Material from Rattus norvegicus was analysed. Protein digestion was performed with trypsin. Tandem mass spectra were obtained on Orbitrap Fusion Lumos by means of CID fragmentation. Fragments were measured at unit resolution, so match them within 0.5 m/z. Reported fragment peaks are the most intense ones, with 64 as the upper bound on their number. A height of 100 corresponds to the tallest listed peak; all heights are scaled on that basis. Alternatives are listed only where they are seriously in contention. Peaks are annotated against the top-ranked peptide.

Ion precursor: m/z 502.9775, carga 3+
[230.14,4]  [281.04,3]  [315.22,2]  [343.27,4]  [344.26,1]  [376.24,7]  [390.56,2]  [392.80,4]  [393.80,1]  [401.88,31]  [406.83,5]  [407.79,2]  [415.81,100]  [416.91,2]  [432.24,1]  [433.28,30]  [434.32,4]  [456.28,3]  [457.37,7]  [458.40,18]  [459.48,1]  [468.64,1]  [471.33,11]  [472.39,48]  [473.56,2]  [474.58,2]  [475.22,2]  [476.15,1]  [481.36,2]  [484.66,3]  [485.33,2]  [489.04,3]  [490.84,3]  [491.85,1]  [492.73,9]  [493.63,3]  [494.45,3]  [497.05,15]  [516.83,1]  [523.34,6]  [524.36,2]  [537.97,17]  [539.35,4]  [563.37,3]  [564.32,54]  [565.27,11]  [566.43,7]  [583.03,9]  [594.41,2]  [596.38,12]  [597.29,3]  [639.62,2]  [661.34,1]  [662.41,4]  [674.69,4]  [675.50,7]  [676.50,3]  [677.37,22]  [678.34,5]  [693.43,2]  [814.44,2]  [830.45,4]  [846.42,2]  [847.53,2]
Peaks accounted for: y1 +K[TMT6plex] 376.24 | y2 +G 433.28 | y3 +M 564.32 | y4 +I 677.37 | y5 +H 814.44 | y6++ +P 456.28 | y9++ +PVG 583.03 | b1 +[TMT6plex]-L 343.27 | b3 +PV 539.35 | b4 +G 596.38 | b5 +P 693.43 | b6 +H 830.45 | b6++ 415.81 | b7++ +I 472.39 | b8++ +M 537.97 | a1 315.22 | p-H2O+++ 497.05 | y2 13C 434.32 | y3 13C 565.27 | b4 13C 597.29 | y4 13C 678.34
ID: [TMT6plex]-LPVGPHIMGK[TMT6plex]
Est. probability: 99%
Molecular formula: C64[13C]8H121N15[15N]2O15S | Monoisotopic mass: 1505.9158 Da | Error: -3.4 ppm | Bonds covered: 8 of 9 | Protein match: Thiol S-methyltransferase TMT1B (Tmt1b, Q562C4) | Specificity: one end was not made by the enzyme